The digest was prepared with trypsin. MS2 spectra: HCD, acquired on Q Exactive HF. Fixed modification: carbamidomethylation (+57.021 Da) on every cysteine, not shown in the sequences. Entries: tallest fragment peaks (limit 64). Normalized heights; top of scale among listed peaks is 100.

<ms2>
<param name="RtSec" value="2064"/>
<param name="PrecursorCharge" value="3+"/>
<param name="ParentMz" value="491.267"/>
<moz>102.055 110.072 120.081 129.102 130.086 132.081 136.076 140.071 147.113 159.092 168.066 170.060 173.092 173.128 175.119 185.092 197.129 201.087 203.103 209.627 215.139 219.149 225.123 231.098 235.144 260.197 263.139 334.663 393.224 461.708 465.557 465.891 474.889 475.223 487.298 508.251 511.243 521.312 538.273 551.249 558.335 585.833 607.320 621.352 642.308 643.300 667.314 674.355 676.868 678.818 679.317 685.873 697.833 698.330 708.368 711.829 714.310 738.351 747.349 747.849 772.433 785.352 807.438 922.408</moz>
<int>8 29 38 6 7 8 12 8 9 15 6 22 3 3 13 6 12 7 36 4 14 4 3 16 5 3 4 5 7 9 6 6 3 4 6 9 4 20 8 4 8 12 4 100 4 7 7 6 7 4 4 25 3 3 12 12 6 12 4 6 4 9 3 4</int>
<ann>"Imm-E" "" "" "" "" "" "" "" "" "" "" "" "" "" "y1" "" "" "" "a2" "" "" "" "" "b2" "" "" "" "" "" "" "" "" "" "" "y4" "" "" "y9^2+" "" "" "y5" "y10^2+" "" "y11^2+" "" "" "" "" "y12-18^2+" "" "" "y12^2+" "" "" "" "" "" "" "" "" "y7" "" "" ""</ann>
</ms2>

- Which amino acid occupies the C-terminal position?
  R, that is, arginine.

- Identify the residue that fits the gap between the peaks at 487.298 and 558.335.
  Spacing 71.037 -> alanine (A), residue mass 71.037.

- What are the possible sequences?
  TEAELRDVAAQLR
Est. probability: 0.99
Another precursor seems to contribute: APRPGEQDGREYHFVTVDAFR (5+), giving 393.224 y3, 508.251 y4, 607.320 y5, 708.368 y6, 807.438 y7